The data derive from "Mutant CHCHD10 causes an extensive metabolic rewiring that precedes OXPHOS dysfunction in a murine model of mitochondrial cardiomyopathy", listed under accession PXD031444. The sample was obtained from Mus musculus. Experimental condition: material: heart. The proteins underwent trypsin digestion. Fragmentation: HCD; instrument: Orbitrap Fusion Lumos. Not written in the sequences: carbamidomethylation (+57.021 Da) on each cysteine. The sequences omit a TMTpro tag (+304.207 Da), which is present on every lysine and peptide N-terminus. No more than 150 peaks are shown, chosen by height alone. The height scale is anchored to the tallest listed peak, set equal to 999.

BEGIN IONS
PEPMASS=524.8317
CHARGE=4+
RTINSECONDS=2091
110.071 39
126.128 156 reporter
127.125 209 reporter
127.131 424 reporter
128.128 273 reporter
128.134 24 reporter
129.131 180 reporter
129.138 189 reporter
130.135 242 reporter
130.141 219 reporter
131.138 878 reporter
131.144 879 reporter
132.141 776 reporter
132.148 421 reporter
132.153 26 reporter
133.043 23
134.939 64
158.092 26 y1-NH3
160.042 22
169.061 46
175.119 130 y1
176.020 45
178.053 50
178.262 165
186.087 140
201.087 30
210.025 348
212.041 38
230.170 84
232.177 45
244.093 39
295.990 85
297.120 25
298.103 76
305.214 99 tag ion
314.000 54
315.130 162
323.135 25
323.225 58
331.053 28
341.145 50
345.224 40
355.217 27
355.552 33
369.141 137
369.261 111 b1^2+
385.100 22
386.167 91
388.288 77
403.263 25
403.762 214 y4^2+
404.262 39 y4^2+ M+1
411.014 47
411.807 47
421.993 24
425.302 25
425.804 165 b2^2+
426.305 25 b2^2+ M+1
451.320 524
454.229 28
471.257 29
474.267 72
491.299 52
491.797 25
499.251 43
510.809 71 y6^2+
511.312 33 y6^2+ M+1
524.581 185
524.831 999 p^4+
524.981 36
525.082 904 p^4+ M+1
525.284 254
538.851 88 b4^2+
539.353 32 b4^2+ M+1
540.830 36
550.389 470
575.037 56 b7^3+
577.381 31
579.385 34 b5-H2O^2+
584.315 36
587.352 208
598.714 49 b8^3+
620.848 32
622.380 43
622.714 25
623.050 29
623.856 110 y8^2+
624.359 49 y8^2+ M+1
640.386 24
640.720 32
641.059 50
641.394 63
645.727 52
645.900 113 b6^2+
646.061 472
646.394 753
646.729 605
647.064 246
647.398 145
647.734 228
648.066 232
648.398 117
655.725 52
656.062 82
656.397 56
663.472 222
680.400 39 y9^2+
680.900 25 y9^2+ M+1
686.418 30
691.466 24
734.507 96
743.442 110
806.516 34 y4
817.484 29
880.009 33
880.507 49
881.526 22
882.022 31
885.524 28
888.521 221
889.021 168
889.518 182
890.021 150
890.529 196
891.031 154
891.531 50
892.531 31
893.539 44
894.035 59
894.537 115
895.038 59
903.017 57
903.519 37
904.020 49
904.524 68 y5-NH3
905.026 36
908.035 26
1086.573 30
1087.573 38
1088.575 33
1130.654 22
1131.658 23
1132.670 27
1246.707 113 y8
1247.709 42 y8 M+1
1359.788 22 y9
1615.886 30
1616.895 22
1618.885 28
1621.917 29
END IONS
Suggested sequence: KIPEVDKAQR, probability 99%
Modifications: only the fixed ones
Molecular formula: C75[13C]21H165N19[15N]6O25
Intensity explained: 45%
Bond coverage: 7 of 9
Protein match: Titin (Ttn, A2ASS6)
Protein positions: 3915-3924
Order not shown by the fragments: P3-E4, V5-D6